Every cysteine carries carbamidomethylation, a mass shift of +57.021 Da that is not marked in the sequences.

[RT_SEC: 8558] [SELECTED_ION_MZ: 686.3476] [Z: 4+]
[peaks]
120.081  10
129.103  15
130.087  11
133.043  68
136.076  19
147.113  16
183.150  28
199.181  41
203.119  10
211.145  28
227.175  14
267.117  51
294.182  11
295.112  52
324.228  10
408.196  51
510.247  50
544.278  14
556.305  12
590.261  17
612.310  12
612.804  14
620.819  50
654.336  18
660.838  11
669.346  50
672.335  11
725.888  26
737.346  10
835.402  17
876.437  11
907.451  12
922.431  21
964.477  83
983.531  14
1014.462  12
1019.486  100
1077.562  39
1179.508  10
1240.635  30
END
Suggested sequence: LIQERSQQQEPLLCPSYQSYFK, probability 0.99
PTMs: only the fixed ones | Elemental formula: C122H188N32O38S | Cleavages seen: 13 of 21 | From protein: Keratin, type I cuticular Ha4 (KRT34, O76011) | Measured neutral mass: 2741.361 Da
Peak identities: 120.081 -> imm(F), 129.103 -> y1-H2O, 130.087 -> y1-NH3, 133.043 -> imm(C(cam)), 136.076 -> imm(Y), 147.113 -> y1, 183.150 -> int PL-CO, 199.181 -> a2, 211.145 -> int PL, 227.175 -> b2, 294.182 -> y2, 324.228 -> int PLL, 510.247 -> y8 2+, 544.278 -> y4, 590.261 -> y9 2+, 612.310 -> b10-NH3 2+, 620.819 -> b10 2+, 660.838 -> b11-NH3 2+, 669.346 -> b11 2+, 672.335 -> y5, 725.888 -> b12 2+, 835.402 -> y6, 922.431 -> y7, 983.531 -> b8, 1019.486 -> y8, 1179.508 -> y9, 1240.635 -> b10

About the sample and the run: organism=Homo sapiens. Sample conditions: material: colorectal tissue, microdissected cells (FFPE); clinical group: cancer. Cleavage enzyme: trypsin. Fragmented using HCD.